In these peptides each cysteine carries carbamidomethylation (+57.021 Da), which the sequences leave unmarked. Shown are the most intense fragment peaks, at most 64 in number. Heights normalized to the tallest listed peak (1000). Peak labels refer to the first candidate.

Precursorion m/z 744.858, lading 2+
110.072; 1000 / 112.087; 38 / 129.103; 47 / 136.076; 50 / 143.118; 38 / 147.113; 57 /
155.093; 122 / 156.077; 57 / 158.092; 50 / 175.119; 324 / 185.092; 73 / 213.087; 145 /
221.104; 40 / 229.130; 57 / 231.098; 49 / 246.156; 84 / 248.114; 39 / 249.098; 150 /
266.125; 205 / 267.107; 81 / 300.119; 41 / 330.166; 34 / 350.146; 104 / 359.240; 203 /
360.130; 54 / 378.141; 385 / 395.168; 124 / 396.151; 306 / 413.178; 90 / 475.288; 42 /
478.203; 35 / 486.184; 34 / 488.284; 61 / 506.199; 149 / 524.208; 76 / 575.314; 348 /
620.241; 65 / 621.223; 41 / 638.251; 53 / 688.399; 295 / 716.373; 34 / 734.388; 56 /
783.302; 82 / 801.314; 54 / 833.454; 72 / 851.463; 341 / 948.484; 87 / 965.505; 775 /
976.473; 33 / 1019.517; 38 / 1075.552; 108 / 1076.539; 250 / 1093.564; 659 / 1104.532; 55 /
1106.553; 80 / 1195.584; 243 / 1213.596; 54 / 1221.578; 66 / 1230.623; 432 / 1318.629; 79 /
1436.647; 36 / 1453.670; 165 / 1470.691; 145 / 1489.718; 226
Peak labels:
ion	m/z
imm(H)	110.072
imm(R-NH3)	112.087
imm(Y)	136.076
y1-NH3	158.092
y1	175.119
y2-NH3	229.130
a2	231.098
y2	246.156
EH-H2O internal	249.098
HQ internal	266.125
EH internal	267.107
ISE internal	330.166
y3	359.240
b3-H2O	378.141
EHQ internal	395.168
b3	396.151
y4	488.284
b4-H2O	506.199
b4	524.208
y5	575.314
b5-H2O	620.241
b5-NH3	621.223
b5	638.251
y6	688.399
b6-H2O	783.302
b6	801.314
y7-H2O	833.454
y7	851.463
y8-NH3	948.484
y8	965.505
y9-H2O	1075.552
y9-NH3	1076.539
y9	1093.564
y10-NH3	1213.596
y10	1230.623
Assignment: EEHQNYISELAR
Match confidence: 99%
Mods: none
Molecular formula: C63H97N19O23
Monoisotopic mass: 1487.7005 Da
Matched intensity: 76%

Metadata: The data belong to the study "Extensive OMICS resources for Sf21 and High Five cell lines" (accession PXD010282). The study's record names Spodoptera frugiperda and Trichoplusia ni. Experimental condition: strain: Sf21; material: cells; extract: tryptic peptides, high pH reversed-phase prefractionated; method: MaxQuant Andromeda peak list, HCD FTMS. Digested with trypsin. These are deconvoluted peaks, so an ion of higher charge, the precursor included, can appear at its 1+ m/z.